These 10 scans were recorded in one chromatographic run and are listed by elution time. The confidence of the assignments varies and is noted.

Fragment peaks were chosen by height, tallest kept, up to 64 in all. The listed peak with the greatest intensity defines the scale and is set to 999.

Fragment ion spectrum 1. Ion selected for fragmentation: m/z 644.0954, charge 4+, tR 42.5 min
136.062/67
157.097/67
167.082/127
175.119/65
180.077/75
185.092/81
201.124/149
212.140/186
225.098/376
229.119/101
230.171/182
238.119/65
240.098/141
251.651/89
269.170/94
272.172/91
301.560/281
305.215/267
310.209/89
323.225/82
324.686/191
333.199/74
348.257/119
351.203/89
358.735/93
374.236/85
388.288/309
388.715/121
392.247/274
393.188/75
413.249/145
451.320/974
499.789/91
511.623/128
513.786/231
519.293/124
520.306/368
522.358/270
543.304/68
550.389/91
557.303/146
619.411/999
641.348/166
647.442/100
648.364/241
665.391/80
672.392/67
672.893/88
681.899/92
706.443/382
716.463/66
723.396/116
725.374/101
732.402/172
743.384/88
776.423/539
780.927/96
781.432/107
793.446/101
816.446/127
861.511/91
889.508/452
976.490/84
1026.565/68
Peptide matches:
* [+304.2071]-SQQQLHSPALS[+79.9663]PAHSPAK[+304.2071] selected as M+1 0.98
Species: Mus musculus
Fragment annotation: 451.320 y1 | 522.358 y2 | 619.411 y3 | 310.209 y3++ | 706.443 y4 | 392.247 b1 | 520.306 b2 | 648.364 b3 | 776.423 b4 | 889.508 b5 | 1026.565 b6 | 513.786 b6++ | 557.303 b7++ | 641.348 b9++ | 413.249 y5-H2O++ | 793.446 y13-H3PO4++ | 732.402 b11-H3PO4++ | 780.927 b12-H3PO4++ | 816.446 b13-H3PO4++ | 861.511 a5 | 157.097 int(SP-CO) | 167.082 int(SP-H2O) | 185.092 int(SP) | 225.098 int(HS) | 393.188 int(HSPA) | 305.215 whole tag | 781.432 b12-H3PO4++ M+1

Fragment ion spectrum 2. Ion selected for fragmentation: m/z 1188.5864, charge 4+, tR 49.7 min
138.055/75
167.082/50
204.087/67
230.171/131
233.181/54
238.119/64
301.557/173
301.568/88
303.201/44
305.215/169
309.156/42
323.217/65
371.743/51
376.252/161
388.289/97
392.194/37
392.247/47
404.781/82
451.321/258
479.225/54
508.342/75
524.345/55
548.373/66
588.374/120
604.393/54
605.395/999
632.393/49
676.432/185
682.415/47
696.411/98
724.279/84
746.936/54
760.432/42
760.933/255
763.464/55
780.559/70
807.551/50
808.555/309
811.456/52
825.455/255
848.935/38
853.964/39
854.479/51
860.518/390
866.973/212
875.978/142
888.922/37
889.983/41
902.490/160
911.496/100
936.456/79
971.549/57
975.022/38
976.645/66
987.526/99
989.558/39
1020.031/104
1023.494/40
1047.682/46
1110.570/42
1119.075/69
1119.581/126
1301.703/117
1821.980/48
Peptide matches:
* [+304.2071]-AK[+304.2071]PAAQSEEETATSPAAS[+79.9663]PTPQSAERS[+79.9663]PSQEPSAPGK[+304.2071] selected as M+1 0.35
* [+304.2071]-AK[+304.2071]PAAQSEEETATS[+79.9663]PAASPTPQSAERS[+79.9663]PSQEPSAPGK[+304.2071] selected as M+1 0.20
* [+304.2071]-AK[+304.2071]PAAQSEEETATSPAASPT[+79.9663]PQSAERS[+79.9663]PSQEPSAPGK[+304.2071] selected as M+1 0.10
* [+304.2071]-AK[+304.2071]PAAQSEEETATSPAAS[+79.9663]PTPQS[+79.9663]AERSPSQEPSAPGK[+304.2071] selected as M+1 0.05
Same sequence; the site is what is uncertain.
Fragment annotation for the leading candidate: 451.321 y1 | 508.342 y2 | 605.395 y3 | 303.201 y3++ | 676.432 y4 | 763.464 y5 | 860.518 y6 | 989.558 y7 | 1301.703 y10 | 376.252 b1 | 808.555 b2 | 404.781 b2++ | 976.645 b4 | 1047.682 b5 | 524.345 b5++ | 588.374 b6++ | 696.411 b8++ | 760.933 b9++ | 825.455 b10++ | 875.978 b11++ | 1821.980 b12 | 911.496 b12++ | 971.549 y7-H2O | 1020.031 y17-H3PO4++ | 1119.075 y19-H3PO4++ | 866.973 b11-H2O++ | 902.490 b12-H2O++ | 780.559 a2 | 305.215 whole tag | 1119.581 y19-H3PO4++ M+1

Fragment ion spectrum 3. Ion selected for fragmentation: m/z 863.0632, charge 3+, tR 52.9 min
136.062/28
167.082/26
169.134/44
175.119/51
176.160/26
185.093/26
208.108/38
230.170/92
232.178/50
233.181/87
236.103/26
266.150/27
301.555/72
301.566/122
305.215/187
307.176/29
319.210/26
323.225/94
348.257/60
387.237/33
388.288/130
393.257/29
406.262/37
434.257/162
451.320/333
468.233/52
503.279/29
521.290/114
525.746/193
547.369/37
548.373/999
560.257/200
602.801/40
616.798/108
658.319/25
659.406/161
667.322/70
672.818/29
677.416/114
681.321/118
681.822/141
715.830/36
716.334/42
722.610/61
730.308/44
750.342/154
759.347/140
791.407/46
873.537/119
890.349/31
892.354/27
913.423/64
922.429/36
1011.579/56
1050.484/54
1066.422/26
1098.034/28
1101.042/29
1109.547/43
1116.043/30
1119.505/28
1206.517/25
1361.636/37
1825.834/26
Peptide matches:
* [+304.2071]-ESPC[+57.0215]RDSLES[+79.9663]S[+79.9663]PVEPK[+304.2071] selected as M+2 0.60
Fragment annotation: 451.320 y1 | 548.373 y2 | 677.416 y3 | 873.537 y5 | 434.257 b1 | 521.290 b2 | 659.406 y3-H2O | 716.334 y9-H2O++ | 503.279 b2-H2O | 1119.505 b7-NH3 | 560.257 b7-NH3++ | 616.798 b8-NH3++ | 1361.636 b9-NH3 | 681.321 b9-NH3++ | 406.262 a1 | 167.082 int(SP-H2O) | 185.093 int(SP) | 305.215 whole tag | 681.822 b9-NH3++ M+1

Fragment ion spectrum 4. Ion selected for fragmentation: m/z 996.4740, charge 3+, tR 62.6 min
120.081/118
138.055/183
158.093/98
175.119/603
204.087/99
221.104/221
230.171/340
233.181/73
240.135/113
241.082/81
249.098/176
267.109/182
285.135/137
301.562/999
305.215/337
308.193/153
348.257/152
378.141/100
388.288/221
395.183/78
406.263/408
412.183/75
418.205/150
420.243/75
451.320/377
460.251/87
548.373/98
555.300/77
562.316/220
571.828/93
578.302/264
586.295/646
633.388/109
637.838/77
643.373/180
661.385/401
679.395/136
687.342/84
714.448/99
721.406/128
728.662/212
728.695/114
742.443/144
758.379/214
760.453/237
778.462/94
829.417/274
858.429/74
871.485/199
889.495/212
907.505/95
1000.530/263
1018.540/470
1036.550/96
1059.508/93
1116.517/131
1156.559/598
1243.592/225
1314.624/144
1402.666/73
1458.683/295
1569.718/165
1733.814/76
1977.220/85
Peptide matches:
* [+304.2071]-TSS[+79.9663]VVEEHFQGSASPTEAATPAAGDR selected as M+1 0.70
* [+304.2071]-TS[+79.9663]SVVEEHFQGSASPTEAATPAAGDR selected as M+1 0.20
Same sequence; the site is what is uncertain.
Species: Mus musculus
Fragment annotation for the leading candidate: 175.119 y1 | 418.205 y4 | 586.295 y6 | 687.342 y7 | 758.379 y8 | 829.417 y9 | 1059.508 y11 | 1156.559 y12 | 1243.592 y13 | 1314.624 y14 | 1458.683 y16 | 1733.814 y18 | 406.263 b1 | 858.429 b5 | 1116.517 b7 | 158.093 y1-NH3 | 285.135 y6-NH3++ | 1569.718 y17-NH3 | 562.316 b3-H3PO4 | 661.385 b4-H3PO4 | 760.453 b5-H3PO4 | 889.495 b6-H3PO4 | 1018.540 b7-H3PO4 | 578.302 b8-H3PO4++ | 240.135 int(PAA) | 249.098 int(EH-H2O) | 267.109 int(EH) | 412.183 int(PAAGD) | 120.081 Imm-F | 305.215 whole tag

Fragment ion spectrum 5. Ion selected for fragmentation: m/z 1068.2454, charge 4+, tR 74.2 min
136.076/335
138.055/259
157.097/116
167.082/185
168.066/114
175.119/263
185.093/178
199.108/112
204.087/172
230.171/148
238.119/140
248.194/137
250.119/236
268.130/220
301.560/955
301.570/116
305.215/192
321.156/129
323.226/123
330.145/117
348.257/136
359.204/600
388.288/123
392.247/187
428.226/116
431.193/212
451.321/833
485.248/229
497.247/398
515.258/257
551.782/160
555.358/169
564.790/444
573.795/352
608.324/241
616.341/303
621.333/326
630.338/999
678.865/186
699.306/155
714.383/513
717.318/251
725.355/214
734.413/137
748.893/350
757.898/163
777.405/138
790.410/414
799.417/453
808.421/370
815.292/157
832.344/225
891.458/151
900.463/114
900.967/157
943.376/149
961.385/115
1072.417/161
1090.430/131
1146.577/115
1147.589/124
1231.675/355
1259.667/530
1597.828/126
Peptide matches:
* [+304.2071]-SRGEHSSTLPASTPSYTSGTSPTSLSSLEEDSDSS[+79.9663]PSR selected as M+1 0.85
Species: Mus musculus
Fragment annotation: 175.119 y1 | 359.204 y3 | 815.292 y7 | 392.247 b1 | 734.413 b4 | 1146.577 b8 | 573.795 b8++ | 1259.667 b9 | 630.338 b9++ | 678.865 b10++ | 714.383 b11++ | 757.898 b12++ | 808.421 b13++ | 900.463 b15++ | 428.226 y4-H3PO4 | 515.258 y5-H3PO4 | 717.318 y7-H3PO4 | 832.344 y8-H3PO4 | 961.385 y9-H3PO4 | 1090.430 y10-H3PO4 | 564.790 b8-H2O++ | 621.333 b9-H2O++ | 748.893 b12-H2O++ | 1597.828 b13-H2O | 799.417 b13-H2O++ | 891.458 b15-H2O++ | 1231.675 a9 | 157.097 int(PS-CO) | 167.082 int(PS-H2O) | 185.093 int(PS) | 199.108 int(TP) | 136.076 Imm-Y | 305.215 whole tag | 900.967 b15++ M+1 | 1147.589 b8 M+1

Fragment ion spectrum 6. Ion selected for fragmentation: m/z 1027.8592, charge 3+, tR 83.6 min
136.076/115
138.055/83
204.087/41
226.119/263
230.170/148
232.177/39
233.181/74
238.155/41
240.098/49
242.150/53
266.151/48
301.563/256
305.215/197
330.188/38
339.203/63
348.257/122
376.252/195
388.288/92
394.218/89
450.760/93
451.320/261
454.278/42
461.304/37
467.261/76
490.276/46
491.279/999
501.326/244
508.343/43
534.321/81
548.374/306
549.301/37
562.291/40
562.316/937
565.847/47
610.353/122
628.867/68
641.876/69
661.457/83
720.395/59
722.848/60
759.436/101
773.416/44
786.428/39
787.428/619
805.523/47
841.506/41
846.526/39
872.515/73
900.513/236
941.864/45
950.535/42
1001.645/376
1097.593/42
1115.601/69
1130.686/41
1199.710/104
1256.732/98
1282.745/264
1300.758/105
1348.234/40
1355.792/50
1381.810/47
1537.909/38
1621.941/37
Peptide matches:
* [+304.2071]-ADAPQIQSSTS[+79.9663]LVTS[+79.9663]EPVTRPK[+304.2071] selected as M+1 0.25
* [+304.2071]-ADAPQIQSST[+79.9663]SLVTS[+79.9663]EPVTRPK[+304.2071] selected as M+1 0.25
* [+304.2071]-ADAPQIQS[+79.9663]STSLVTS[+79.9663]EPVTRPK[+304.2071] selected as M+1 0.20
* [+304.2071]-ADAPQIQSS[+79.9663]TSLVTS[+79.9663]EPVTRPK[+304.2071] selected as M+1 0.15
Same sequence; the site is what is uncertain.
Fragment annotation for the leading candidate: 451.320 y1 | 548.374 y2 | 805.523 y4 | 1001.645 y6 | 501.326 y6++ | 1130.686 y7 | 565.847 y7++ | 376.252 b1 | 491.279 b2 | 562.316 b3 | 787.428 b5 | 900.513 b6 | 1115.601 b8 | 1199.710 y8-H3PO4 | 1300.758 y9-H3PO4 | 1097.593 b8-H2O | 348.257 a1 | 534.321 a3 | 759.436 a5 | 872.515 a6 | 226.119 int(PQ) | 242.150 int(QI) | 339.203 int(PQI) | 454.278 int(PVTR) | 467.261 int(PQIQ) | 305.215 whole tag

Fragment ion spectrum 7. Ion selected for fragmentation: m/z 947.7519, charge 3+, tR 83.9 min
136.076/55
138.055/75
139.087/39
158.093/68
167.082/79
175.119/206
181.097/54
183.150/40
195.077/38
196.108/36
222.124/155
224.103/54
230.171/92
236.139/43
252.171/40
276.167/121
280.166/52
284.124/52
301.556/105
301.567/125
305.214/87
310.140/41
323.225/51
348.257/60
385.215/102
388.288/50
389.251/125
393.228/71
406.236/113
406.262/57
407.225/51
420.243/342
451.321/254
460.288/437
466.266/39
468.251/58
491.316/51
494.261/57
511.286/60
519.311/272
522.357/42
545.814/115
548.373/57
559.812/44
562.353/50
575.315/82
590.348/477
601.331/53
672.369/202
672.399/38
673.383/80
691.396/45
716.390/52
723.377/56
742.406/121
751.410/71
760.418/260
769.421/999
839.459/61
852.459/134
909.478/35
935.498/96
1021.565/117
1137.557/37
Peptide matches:
* [+304.2071]-DVATS[+79.9663]PIS[+79.9663]PTENNTT[+79.9663]PPDALTR 0.80
* [+304.2071]-DVATS[+79.9663]PISPT[+79.9663]ENNTT[+79.9663]PPDALTR 0.05
* [+304.2071]-DVATS[+79.9663]PISPTENNT[+79.9663]T[+79.9663]PPDALTR 0.05
Same sequence; the site is what is uncertain.
Species: Mus musculus
Fragment annotation for the leading candidate: 175.119 y1 | 276.167 y2 | 389.251 y3 | 460.288 y4 | 575.315 y5 | 672.369 y6 | 769.421 y7 | 385.215 y7++ | 420.243 b1 | 519.311 b2 | 590.348 b3 | 691.396 b4 | 158.093 y1-NH3 | 751.410 y7-H2O | 852.459 y8-H3PO4 | 673.383 b4-H2O | 760.418 b5-H3PO4 | 1137.557 b8-H3PO4 | 491.316 a2 | 562.353 a3 | 284.124 int(PDA) | 310.140 int(PPD) | 494.261 int(PPDAL) | 305.214 whole tag

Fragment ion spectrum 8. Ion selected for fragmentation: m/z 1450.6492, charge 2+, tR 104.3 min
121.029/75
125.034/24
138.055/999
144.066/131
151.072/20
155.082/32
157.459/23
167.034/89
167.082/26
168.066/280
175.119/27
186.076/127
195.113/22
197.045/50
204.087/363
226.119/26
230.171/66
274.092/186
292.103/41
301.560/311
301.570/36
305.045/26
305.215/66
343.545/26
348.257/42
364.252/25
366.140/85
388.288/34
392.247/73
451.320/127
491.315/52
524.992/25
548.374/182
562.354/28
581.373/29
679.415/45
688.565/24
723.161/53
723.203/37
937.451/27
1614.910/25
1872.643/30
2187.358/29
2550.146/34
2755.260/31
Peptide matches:
* [+304.2071]-SVAS[+79.9663]NQSEMEYSS[+79.9663]LQDMPK[+304.2071] selected as M+1 0.15
* [+304.2071]-SVASNQS[+79.9663]EMEYSS[+79.9663]LQDMPK[+304.2071] selected as M+1 0.15
* [+304.2071]-SVASNQSEMEYS[+79.9663]S[+79.9663]LQDMPK[+304.2071] selected as M+1 0.10
* [+304.2071]-SVAS[+79.9663]NQSEMEYS[+79.9663]SLQDMPK[+304.2071] selected as M+1 0.10
Same sequence; the site is what is uncertain.
Fragment annotation for the leading candidate: 451.320 y1 | 548.374 y2 | 679.415 y3 | 392.247 b1 | 491.315 b2 | 562.354 b3 | 364.252 a1 | 305.215 whole tag

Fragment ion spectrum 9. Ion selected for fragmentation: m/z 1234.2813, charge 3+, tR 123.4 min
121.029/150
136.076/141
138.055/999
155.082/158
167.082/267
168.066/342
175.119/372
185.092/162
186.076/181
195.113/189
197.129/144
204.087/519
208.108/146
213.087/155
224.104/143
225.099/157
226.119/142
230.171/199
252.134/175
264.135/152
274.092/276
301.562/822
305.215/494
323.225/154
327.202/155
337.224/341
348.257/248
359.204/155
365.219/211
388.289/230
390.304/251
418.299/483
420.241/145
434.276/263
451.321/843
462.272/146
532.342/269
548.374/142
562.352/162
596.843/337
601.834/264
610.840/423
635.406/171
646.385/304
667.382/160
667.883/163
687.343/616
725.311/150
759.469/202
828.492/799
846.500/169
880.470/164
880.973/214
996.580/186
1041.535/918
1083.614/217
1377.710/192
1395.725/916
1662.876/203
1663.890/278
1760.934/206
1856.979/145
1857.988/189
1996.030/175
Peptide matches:
* [+304.2071]-LNNLS[+79.9663]PASHLASSS[+79.9663]PPPGLPSGLPSGLPSGSPSR selected as M+1 0.50
* [+304.2071]-LNNLSPAS[+79.9663]HLASSS[+79.9663]PPPGLPSGLPSGLPSGSPSR selected as M+1 0.20
* [+304.2071]-LNNLS[+79.9663]PASHLASS[+79.9663]SPPPGLPSGLPSGLPSGSPSR selected as M+1 0.10
* [+304.2071]-LNNLS[+79.9663]PASHLAS[+79.9663]SSPPPGLPSGLPSGLPSGSPSR selected as M+1 0.10
Same sequence; the site is what is uncertain.
Species: Mus musculus
Fragment annotation for the leading candidate: 175.119 y1 | 359.204 y3 | 252.134 y5++ | 687.343 y7 | 1041.535 y11 | 1395.725 y15 | 1662.876 y18 | 880.470 y19++ | 1856.979 y20 | 418.299 b1 | 532.342 b2 | 646.385 b3 | 759.469 b4 | 1377.710 y15-H2O | 828.492 b5-H3PO4 | 996.580 b7-H3PO4 | 1083.614 b8-H3PO4 | 610.840 b9-H3PO4++ | 667.382 b10-H3PO4++ | 390.304 a1 | 365.219 int(PPGL) | 462.272 int(PPPGL) | 305.215 whole tag | 667.883 b10-H3PO4++ M+1 | 880.973 y19++ M+1 | 1663.890 y18 M+1 | 1857.988 y20 M+1

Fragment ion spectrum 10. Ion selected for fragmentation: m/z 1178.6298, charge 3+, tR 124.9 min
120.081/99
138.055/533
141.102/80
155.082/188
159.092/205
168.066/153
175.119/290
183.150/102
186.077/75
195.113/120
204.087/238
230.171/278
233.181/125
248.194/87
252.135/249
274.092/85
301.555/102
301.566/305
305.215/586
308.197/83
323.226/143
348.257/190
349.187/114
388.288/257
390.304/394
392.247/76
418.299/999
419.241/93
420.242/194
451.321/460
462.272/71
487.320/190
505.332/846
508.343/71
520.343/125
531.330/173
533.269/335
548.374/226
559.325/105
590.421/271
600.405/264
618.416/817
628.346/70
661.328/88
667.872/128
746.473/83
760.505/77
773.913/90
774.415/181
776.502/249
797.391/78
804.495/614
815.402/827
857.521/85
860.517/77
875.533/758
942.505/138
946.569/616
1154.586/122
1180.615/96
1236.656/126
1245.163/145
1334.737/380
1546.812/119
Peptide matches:
* [+304.2071]-LSLWAAPPGPPLSGGLS[+79.9663]PDSK[+304.2071]PGGAPSSSR selected as M+2 0.70
* [+304.2071]-LSLWAAPPGPPLS[+79.9663]GGLSPDSK[+304.2071]PGGAPSSSR selected as M+2 0.20
Same sequence; the site is what is uncertain.
Species: Mus musculus
Fragment annotation for the leading candidate: 175.119 y1 | 349.187 y3 | 533.269 y5 | 661.328 y7 | 815.402 y9 | 1334.737 y11 | 667.872 y11++ | 1546.812 y13 | 773.913 y13++ | 418.299 b1 | 505.332 b2 | 618.416 b3 | 804.495 b4 | 875.533 b5 | 946.569 b6 | 797.391 y9-H2O | 487.320 b2-H2O | 600.405 b3-H2O | 857.521 b5-H2O | 390.304 a1 | 590.421 a3 | 776.502 a4 | 155.082 int(PG) | 195.113 int(PP) | 252.135 int(PPG) | 308.197 int(PPL) | 462.272 int(PGPPL) | 520.343 int(SK[+304.2071]) | 559.325 int(PPGPPL) | 159.092 Imm-W | 305.215 whole tag | 774.415 y13++ M+1

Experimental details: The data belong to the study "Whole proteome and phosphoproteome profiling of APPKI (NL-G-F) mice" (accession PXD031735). Sample organism: Mus musculus. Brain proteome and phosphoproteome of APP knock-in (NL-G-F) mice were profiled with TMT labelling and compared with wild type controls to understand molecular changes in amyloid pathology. The sample: material: brain. Cleavage enzyme: trypsin. Run on Q Exactive HF, fragmented with HCD.